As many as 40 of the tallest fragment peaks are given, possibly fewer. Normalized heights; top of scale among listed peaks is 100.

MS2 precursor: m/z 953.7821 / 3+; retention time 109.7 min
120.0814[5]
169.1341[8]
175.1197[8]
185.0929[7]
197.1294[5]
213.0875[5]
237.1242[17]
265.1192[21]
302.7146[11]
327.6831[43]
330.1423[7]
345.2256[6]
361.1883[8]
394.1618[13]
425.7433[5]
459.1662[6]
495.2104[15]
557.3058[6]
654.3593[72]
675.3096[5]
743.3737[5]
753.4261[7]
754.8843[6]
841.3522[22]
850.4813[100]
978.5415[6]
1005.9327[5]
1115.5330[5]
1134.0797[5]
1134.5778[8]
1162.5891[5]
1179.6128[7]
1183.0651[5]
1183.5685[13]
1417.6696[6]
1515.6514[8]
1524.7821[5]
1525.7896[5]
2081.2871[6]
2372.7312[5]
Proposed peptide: TYETPPPS(+79.97)PGLDPTFSNQPVPPDAVR (probable)
Modifications: phosphorylation on S8 | Molecular formula: C125H188N31O44P | Monoisotopic mass: 2858.3164 Da | Precursor error: +2.8 ppm | Protein match: MAGUK p55 subfamily member 2 (MPP2, Q14168) | Location: 138-163 | Order not shown by the fragments: T1-Y2, P5-D12, P13-F15, S16-N17, P22-D23, A24-V25
Explained peaks:
  175.1197 y1
  345.2256 y3
  557.3058 y5
  654.3593 y6
  327.6831 y6^2
  753.4261 y7
  850.4813 y8
  425.7433 y8^2
  978.5415 y9
  1179.6128 y11
  1524.7821 y14
  1183.0651 y22^2
  265.1192 b2
  394.1618 b3
  495.2104 b4
  1162.5891 y11-NH3
  1134.0797 y22-H3PO4^2
  1515.6514 b14-H2O
  237.1242 a2
  169.1341 internal-PV-CO
  185.0929 internal-DP-CO
  197.1294 internal-PV
  213.0875 internal-DP
  330.1423 internal-SNQ
  459.1662 internal-PPPS(+79.97)
  675.3096 internal-PTFSNQ
  120.0814 immonium F
  1134.5778 y22-H3PO4^2 isotope
  1183.5685 y22^2 isotope
  1525.7896 y14 isotope

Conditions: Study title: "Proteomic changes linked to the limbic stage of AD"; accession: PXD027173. Sampled organism(s): Homo sapiens. Postmortem brain regions affected in the limbic stage of Alzheimer's disease (Braak III-IV) were compared with control brains by global proteomics, acetylation stoichiometry and phosphoproteomics. The regions are total hippocampus, CA1, entorhinal cortex and perirhinal cortex. Only 7 runs are deposited here, all from Alzheimer's disease tissue, mostly phosphoproteome runs. The sample: material: brain tissue, perirhinal cortex; clinical group: Alzheimer's disease (Braak stage III-IV); extract: Fe(III)-IMAC phosphopeptide enrichment. The proteins were cleaved with trypsin. Instrument used: Q Exactive HF. Fragmentation used: HCD.